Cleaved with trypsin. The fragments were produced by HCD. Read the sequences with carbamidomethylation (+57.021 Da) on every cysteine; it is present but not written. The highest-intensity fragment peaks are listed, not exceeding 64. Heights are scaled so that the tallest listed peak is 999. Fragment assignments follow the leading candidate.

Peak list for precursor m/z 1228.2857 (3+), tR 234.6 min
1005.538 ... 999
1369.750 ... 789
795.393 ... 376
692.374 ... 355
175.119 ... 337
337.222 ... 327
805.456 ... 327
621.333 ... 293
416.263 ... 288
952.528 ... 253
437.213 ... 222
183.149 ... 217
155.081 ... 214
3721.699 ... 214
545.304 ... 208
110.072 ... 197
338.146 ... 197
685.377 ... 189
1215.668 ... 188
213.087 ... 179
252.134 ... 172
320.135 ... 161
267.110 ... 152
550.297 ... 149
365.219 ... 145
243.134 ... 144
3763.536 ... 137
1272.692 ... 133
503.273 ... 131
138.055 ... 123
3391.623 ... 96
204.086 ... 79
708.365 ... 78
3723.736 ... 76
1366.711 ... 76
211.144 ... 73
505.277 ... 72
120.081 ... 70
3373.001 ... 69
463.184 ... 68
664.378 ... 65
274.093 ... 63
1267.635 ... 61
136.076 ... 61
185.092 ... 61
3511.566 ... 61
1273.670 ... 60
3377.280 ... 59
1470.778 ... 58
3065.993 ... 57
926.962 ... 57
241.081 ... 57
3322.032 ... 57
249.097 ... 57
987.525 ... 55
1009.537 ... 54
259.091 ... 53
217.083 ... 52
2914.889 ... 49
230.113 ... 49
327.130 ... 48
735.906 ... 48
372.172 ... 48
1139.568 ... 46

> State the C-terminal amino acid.
Residue: arginine (R).

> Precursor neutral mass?
(m/z − 1.00728) × 3 = 3681.835 Da.

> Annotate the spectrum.
y8 = 1005.538 | y12 = 1369.750 | y6 = 795.393 | b7 = 692.374 | y1 = 175.119 | b8 = 805.456 | b6 = 621.333 | y3 = 416.263 | b9 = 952.528 | b4 = 437.213 | internal PL-CO = 183.149 | internal PG = 155.081 | y4 = 545.304 | imm. H = 110.072 | b3 = 338.146 | y12²⁺ = 685.377 | y10 = 1215.668 | internal PGP = 252.134 | b3-H2O = 320.135 | b2 = 267.110 | b5 = 550.297 | internal PGPL = 365.219 | internal LE = 243.134 | y11 = 1272.692 | y8²⁺ = 503.273 | y5 = 708.365 | b13 = 1366.711 | internal PL = 211.144 | b10²⁺ = 505.277 | imm. F = 120.081 | internal FGEE = 463.184 | a7 = 664.378 | b12 = 1267.635 | imm. Y = 136.076 | y13 = 1470.778 | internal EE-H2O = 241.081 | b2-H2O = 249.097 | y8-H2O = 987.525 | b10 = 1009.537 | internal EE = 259.091 | internal SE = 217.083 | internal QT = 230.113 | y13²⁺ = 735.906

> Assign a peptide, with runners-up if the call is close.
HEAVLAALFGEEVLEEMSEQTPGPLPLSYEQIR (99%)